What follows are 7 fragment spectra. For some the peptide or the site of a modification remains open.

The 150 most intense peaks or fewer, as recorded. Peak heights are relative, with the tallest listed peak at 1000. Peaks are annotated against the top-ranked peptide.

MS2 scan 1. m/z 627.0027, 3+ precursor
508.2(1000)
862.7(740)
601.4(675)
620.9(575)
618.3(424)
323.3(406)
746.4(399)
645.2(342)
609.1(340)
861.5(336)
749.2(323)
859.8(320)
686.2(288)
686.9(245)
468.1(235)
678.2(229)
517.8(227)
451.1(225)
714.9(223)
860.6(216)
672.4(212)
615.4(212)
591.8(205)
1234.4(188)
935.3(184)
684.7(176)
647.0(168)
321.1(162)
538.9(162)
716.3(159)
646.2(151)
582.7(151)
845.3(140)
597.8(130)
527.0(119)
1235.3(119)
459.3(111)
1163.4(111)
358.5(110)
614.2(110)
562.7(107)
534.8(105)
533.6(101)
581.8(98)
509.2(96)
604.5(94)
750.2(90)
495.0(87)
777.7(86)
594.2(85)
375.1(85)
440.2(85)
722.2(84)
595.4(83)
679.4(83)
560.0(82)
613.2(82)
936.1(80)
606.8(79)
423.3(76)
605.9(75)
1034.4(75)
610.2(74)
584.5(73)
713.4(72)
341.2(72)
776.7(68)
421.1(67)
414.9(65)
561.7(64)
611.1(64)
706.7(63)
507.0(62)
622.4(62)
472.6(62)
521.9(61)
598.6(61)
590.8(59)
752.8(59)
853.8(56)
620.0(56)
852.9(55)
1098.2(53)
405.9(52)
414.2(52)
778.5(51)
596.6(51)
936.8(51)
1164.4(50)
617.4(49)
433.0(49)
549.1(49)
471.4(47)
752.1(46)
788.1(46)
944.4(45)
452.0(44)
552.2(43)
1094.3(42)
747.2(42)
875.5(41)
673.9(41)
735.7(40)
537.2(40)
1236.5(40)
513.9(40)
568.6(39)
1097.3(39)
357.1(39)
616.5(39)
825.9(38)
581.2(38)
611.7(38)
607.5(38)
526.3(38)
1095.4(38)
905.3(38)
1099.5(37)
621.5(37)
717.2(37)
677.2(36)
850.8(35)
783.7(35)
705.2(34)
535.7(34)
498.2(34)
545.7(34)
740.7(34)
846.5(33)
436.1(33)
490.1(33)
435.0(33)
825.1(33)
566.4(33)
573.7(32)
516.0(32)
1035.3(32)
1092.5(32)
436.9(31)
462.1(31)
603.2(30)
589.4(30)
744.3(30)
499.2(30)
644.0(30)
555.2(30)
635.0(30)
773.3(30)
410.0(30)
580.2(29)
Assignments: y2 (508.2) | y8++ (601.4) | parent-H2O+++ (620.9) | y3++ (323.3) | y3 (645.2) | b5 (749.2) | b10++ (686.2) | b6++ (468.1) | b4 or y10-H2O++ (678.2) | b7++ (517.8) | y1 (451.1) | b11++ (714.9) | b9 (1234.4) | b6 (935.3) | y4 (716.3) | y3 M+1 (646.2) | y5 (845.3) | b9 M+1 (1235.3) | b6-H2O++ (459.3) | b8 (1163.4) | y2 M+1 (509.2) | b5 M+1 (750.2) | b6 M+1 (936.1) | b7 (1034.4) | b8 M+1 (1164.4) | y6 (944.4) | y1 M+1 (452.0) | y4 M+1 (717.2) | y5 M+1 (846.5) | b7 M+1 (1035.3)
Candidate: (tmtpro)-SNGDAWVEAHGK(tmtpro) (confident, 99%)
Precursor error: -1.0 ppm; Protein match: Stress-70 protein, mitochondrial (Hspa9, P38647); Taxon: Mus musculus; Stretches of unproven order: S1-D4

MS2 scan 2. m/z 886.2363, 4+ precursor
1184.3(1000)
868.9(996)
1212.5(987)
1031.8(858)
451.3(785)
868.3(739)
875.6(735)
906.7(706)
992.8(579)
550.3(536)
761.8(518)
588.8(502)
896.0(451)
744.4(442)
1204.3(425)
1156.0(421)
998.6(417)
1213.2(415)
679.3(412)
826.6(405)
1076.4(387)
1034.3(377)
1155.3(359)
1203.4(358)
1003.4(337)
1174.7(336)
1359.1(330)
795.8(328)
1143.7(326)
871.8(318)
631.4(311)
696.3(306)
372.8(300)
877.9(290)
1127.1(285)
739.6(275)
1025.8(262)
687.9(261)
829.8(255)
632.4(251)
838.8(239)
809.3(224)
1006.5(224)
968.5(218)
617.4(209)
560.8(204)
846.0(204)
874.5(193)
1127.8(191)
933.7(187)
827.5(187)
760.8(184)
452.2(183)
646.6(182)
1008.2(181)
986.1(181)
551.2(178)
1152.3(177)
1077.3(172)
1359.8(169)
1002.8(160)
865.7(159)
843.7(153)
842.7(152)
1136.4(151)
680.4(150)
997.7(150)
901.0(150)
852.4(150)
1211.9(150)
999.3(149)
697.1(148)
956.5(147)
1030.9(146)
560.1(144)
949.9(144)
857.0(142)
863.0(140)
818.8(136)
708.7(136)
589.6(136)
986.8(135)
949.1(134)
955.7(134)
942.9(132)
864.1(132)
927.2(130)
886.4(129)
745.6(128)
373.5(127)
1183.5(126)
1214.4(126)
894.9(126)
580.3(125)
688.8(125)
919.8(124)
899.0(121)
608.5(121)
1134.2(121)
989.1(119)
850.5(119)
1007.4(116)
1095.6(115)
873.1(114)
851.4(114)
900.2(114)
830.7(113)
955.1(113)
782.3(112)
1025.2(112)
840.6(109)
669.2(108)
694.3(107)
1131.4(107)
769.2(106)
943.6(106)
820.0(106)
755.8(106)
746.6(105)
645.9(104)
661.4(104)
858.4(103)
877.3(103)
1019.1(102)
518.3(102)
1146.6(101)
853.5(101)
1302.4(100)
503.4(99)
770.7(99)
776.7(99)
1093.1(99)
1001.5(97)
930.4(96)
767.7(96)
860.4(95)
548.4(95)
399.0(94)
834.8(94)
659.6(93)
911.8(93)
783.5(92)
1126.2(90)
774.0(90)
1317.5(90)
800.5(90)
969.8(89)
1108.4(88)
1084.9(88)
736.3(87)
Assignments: nothing assigned
Candidate: unassigned

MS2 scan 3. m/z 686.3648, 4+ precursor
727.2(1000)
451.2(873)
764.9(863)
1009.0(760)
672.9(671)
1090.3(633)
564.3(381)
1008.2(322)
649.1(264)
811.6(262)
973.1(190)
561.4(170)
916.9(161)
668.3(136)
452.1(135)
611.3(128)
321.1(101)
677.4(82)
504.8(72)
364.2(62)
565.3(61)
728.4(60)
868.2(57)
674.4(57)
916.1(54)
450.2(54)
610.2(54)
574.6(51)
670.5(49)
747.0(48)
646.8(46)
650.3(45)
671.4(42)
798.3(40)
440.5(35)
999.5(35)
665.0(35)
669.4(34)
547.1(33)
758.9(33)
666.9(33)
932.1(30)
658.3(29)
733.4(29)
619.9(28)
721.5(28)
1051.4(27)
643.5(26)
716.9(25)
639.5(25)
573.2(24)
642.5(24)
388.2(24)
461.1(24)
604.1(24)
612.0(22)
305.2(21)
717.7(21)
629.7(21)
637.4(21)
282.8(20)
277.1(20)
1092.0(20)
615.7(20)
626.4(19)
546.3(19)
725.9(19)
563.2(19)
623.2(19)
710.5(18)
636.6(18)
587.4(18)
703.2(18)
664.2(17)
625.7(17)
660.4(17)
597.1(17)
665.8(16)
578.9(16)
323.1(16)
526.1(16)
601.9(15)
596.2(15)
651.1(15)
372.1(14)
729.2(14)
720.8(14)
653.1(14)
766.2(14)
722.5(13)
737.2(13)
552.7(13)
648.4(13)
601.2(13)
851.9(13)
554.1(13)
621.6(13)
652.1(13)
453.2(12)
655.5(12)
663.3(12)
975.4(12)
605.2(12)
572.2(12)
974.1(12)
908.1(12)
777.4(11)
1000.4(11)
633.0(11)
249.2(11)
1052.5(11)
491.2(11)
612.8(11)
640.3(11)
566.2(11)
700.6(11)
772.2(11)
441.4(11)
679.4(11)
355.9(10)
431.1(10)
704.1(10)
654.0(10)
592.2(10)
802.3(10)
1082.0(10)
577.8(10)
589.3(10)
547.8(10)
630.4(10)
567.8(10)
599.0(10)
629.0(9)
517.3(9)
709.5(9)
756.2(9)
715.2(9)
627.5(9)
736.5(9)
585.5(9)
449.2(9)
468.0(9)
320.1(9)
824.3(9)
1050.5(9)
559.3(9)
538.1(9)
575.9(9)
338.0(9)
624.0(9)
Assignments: y3 (727.2) | y1 (451.2) | b15++ (1009.0) | b16++ (1090.3) | y2 (564.3) | y11++ (811.6) | b14++ (973.1) | b7++ (561.4) | b13++ (916.9) | y1 M+1 (452.1) | y2 M+1 (565.3) | y3 M+1 (728.4) | y10++ (747.0) | y4 (798.3) | b4 (733.4) | b3 (604.1) | b3 M+1 (605.2)
Candidate: (tmtpro)-ADLEM(ox)QIESLTEELAYLK(tmtpro) + a sodium ion in place of a proton (+21.982 Da) (site open) (fairly confident, 90%)
Protein match: Keratin, type I cytoskeletal 10 (KRT10, P13645); Taxon: Homo sapiens

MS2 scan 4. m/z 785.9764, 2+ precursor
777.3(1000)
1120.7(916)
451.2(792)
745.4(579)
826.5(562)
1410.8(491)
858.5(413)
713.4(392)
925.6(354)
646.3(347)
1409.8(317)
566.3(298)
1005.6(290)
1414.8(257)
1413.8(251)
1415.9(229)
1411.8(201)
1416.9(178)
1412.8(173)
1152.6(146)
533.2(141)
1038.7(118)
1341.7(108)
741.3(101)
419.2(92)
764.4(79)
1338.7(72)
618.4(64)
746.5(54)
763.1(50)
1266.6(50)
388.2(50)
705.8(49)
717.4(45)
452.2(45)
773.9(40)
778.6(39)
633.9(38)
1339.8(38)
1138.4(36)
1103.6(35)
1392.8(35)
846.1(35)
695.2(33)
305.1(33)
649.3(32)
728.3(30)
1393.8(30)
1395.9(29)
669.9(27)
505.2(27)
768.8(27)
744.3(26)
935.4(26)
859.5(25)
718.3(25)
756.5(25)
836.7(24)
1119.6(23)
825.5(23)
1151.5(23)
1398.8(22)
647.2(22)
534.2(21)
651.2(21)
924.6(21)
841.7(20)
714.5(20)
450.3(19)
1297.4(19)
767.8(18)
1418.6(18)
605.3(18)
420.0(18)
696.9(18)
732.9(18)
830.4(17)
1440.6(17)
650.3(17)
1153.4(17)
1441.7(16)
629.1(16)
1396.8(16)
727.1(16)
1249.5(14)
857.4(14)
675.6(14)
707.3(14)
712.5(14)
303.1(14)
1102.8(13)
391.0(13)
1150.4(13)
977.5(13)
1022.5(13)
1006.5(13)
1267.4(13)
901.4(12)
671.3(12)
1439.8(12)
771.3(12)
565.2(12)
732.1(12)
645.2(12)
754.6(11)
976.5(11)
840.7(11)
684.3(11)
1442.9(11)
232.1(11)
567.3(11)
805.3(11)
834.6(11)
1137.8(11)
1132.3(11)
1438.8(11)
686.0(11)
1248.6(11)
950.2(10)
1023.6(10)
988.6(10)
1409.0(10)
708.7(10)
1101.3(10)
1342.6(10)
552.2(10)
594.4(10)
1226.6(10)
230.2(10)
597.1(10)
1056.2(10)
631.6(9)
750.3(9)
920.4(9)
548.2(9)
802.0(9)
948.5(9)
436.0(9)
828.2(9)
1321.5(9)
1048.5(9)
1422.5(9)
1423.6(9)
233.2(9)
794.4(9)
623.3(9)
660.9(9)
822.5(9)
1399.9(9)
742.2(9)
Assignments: parent-H2O++ (777.3) | b7 (1120.7) | y1 (451.2) | b4 (745.4) | y4 (826.5) | b5 (858.5) | y3 (713.4) | y5 (925.6) | b3 (646.3) | y2 (566.3) | b6 (1005.6) | y7 (1152.6) | b2 (533.2) | y6 (1038.7) | b1 (419.2) | a3 (618.4) | b4 M+1 (746.5) | a4 (717.4) | y1 M+1 (452.2) | b7-NH3 (1103.6) | b4-NH3 (728.3) | a2 (505.2) | b5 M+1 (859.5) | b3 M+1 (647.2) | b2 M+1 (534.2) | y3 M+1 (714.5) | b1 M+1 (420.0) | y7 M+1 (1153.4) | b6 M+1 (1006.5) | y2 M+1 (567.3)
Candidate: (tmtpro)-NNLVLFDK(tmtpro) (confident, 99%)
Precursor error: +0.4 ppm; Protein match: Small ribosomal subunit protein eS25 (Rps25, P62852); Taxon: Mus musculus; Stretches of unproven order: none

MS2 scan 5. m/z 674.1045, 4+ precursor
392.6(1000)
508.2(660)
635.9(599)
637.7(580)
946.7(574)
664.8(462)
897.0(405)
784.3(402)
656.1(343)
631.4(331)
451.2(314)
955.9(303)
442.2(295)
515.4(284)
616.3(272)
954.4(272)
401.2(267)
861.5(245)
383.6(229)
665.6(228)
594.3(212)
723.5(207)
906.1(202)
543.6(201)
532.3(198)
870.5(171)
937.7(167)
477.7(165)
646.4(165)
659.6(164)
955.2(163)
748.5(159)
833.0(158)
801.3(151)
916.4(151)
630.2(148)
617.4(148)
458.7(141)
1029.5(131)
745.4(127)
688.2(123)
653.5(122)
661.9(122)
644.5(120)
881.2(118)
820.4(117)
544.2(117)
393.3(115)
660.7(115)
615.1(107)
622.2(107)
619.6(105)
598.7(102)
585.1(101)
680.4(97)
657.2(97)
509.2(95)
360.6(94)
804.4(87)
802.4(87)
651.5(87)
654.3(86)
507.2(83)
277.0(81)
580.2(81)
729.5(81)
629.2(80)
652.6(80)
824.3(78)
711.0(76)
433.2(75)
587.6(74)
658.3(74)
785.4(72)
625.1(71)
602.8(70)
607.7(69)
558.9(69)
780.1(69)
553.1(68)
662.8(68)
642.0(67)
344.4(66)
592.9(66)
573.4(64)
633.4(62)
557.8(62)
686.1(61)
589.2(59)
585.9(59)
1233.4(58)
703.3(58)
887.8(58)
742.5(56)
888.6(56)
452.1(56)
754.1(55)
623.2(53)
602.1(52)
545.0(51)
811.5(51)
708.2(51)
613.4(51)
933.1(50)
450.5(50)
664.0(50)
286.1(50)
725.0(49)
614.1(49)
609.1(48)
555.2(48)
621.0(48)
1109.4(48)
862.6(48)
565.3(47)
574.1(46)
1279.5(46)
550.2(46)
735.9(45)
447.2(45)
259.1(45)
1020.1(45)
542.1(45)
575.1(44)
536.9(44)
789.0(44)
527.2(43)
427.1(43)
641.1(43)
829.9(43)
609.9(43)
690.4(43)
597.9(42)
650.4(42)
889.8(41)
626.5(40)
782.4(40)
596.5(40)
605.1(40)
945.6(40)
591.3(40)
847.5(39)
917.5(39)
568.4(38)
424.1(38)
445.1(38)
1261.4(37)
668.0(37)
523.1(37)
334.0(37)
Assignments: y4++ (392.6) | y2 (508.2) | b11-H2O++ (635.9) | y15++ or b17-H2O++ (946.7) | b16-H2O++ (897.0) | y4 (784.3) | b4 (631.4) | y1 (451.2) | b17++ (955.9) | y5++ (442.2) | y6 (954.4) | b15-H2O++ (861.5) | b10++ (594.3) | b16++ (906.1) | b3 (532.3) | b15++ (870.5) | y6++ (477.7) | y9++ (646.4) | y6 M+1 (955.2) | y13++ (833.0) | b6 (801.3) | b7 (916.4) | b8 (1029.5) | b5 (688.2) | y2 M+1 (509.2) | y12++ (804.4) | b6 M+1 (802.4) | y4 M+1 (785.4) | y1 M+1 (452.1) | b7 M+1 (917.5)
Candidate: [+304.2071]-GAVVGIDLGTTNSC[+47.9847]VAVM[+15.9949]EGK[+304.2071] (tentative, 40%)

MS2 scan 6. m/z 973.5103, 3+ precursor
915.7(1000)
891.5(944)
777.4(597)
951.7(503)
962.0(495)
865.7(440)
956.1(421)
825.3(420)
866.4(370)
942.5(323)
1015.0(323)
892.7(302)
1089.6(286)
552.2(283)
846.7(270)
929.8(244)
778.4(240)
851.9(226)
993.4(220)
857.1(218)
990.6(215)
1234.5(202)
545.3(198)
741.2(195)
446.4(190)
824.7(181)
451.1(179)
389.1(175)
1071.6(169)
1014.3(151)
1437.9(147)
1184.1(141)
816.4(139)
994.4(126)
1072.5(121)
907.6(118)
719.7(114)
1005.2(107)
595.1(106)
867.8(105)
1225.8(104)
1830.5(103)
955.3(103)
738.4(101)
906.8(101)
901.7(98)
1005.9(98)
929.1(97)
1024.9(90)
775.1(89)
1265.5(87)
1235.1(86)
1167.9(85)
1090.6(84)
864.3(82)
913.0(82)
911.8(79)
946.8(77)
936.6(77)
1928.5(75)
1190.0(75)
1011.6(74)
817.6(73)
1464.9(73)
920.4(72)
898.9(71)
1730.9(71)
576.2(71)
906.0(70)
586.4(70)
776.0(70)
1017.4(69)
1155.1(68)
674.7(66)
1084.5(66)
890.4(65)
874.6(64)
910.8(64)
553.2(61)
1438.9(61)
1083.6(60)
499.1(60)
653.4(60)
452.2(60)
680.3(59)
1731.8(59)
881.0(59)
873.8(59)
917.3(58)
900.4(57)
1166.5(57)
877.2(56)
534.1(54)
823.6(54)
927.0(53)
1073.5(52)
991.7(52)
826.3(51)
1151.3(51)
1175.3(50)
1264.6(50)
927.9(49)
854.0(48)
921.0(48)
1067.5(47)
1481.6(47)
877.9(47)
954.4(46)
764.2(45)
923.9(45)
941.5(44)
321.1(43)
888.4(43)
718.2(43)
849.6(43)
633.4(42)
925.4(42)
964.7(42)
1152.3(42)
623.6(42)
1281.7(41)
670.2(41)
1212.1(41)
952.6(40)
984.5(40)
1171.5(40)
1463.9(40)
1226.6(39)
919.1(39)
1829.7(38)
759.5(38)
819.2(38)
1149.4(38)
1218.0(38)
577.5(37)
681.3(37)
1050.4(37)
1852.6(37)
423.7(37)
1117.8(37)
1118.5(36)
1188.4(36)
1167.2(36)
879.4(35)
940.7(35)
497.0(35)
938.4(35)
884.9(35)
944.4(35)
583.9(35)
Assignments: b14++ (915.7) | y5 (891.5) | y4 (777.4) | b13++ (865.7) | b15-H2O++ (956.1) | y5 M+1 (892.7) | y7 (1089.6) | y2 (552.2) | y4 M+1 (778.4) | b6 (993.4) | b13-H2O++ (857.1) | y6 (990.6) | b20++ (1234.5) | y7++ (545.3) | b11++ (741.2) | y5++ (446.4) | y1 (451.1) | b17++ or y7-H2O (1071.6) | b16++ (1014.3) | b19++ (1184.1) | b12++ (816.4) | b6 M+1 (994.4) | y10++ (719.7) | y8++ (595.1) | b20-H2O++ (1225.8) | b4 (775.1) | y7 M+1 (1090.6) | b13 (1730.9) | y2 M+1 (553.2) | y1 M+1 (452.2) | y3 (680.3) | b13 M+1 (1731.8) | y6 M+1 (991.7) | b9 (1264.6) | b14 (1829.7) | b7 (1050.4)
Candidate: [+304.2071]-GHFEAFGTLTDC[+47.9847]VVVVNPQTK[+304.2071] (tentative, 40%)

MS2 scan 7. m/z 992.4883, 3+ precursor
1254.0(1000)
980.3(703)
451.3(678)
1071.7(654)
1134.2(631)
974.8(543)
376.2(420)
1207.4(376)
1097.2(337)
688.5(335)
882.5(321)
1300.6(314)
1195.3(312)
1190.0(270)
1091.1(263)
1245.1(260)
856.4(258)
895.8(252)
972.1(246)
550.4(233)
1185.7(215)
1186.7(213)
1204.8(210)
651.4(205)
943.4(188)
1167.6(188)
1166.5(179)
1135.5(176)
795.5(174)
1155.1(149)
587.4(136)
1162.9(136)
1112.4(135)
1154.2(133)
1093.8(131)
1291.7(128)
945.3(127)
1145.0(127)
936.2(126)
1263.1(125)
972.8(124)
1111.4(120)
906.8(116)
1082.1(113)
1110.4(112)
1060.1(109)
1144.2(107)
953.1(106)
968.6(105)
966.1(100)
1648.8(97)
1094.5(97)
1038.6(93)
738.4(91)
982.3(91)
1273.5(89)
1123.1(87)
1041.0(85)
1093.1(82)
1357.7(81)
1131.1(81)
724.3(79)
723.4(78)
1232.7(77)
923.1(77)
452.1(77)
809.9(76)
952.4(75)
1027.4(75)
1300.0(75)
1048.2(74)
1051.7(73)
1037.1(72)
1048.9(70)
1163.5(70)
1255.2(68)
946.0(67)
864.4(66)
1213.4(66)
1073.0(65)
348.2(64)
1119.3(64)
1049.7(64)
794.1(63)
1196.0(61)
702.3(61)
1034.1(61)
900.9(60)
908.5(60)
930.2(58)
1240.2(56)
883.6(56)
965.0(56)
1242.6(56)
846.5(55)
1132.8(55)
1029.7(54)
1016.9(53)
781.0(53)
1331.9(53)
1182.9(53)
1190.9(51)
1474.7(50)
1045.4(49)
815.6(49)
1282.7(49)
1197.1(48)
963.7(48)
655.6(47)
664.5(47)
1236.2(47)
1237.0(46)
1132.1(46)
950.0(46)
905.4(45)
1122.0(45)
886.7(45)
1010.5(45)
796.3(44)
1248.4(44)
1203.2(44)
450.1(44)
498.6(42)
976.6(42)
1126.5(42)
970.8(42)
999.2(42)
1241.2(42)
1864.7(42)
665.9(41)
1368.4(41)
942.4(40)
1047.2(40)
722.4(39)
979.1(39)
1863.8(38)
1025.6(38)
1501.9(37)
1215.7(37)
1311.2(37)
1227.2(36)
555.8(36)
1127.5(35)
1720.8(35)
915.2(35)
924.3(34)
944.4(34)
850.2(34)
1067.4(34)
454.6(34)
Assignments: b24-H2O++ (1254.0) | y1 (451.3) | b9 (1071.7) | b1 (376.2) | b4 (688.5) | y6 (882.5) | y24++ (1300.6) | y22++ (1195.3) | b20++ (1091.1) | b6 (856.4) | y15++ (895.8) | y2 (550.4) | b10 (1185.7) | y3 (651.4) | b7 (943.4) | b10-H2O (1167.6) | y21-H2O++ (1135.5) | y5 (795.5) | b3 (587.4) | b22++ (1162.9) | b22-H2O++ (1154.2) | y24-H2O++ (1291.7) | y21++ (1145.0) | b24++ (1263.1) | b20-H2O++ (1082.1) | b21-H2O++ (1110.4) | y16++ (953.1) | b15 (1648.8) | y8-NH3 (1094.5) | b19-H2O++ (1038.6) | y4 (738.4) | b12 (1357.7) | y1 M+1 (452.1) | y13++ (809.9) | a1 (348.2) | y6 M+1 (883.6) | b11 (1242.6) | y18++ (1016.9) | y11 (1474.7) | y7 (1010.5) | y5 M+1 (796.3) | b7 M+1 (944.4)
Candidate: (tmtpro)-APNTPASGANGDGSM(ox)SQ(deam)TQSGSTVK(tmtpro) (tentative, 45%); else (tmtpro)-APNTPASGANGDGSM(ox)SQTQ(deam)SGSTVK(tmtpro) (tentative, 45%)
Localization is not certain.
Protein match: Protease 1 (P15636); Taxon: Achromobacter lyticus

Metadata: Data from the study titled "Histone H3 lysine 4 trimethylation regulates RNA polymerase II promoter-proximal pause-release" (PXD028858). Source organism: Mus musculus. Cell lysates immunoprecipitated with anti-RNAPII (8WG16) or IgG, on-bead trypsin/LysC digestion, TMTpro labelling, pooled, high-pH reversed-phase fractionation into 4 fractions plus unfractionated; nanoAcquity LC on Orbitrap Fusion Lumos. enzyme=trypsin. MS instrument: Orbitrap Fusion Lumos | fragmentation: CID. Fragment m/z values are accurate only to about 0.5.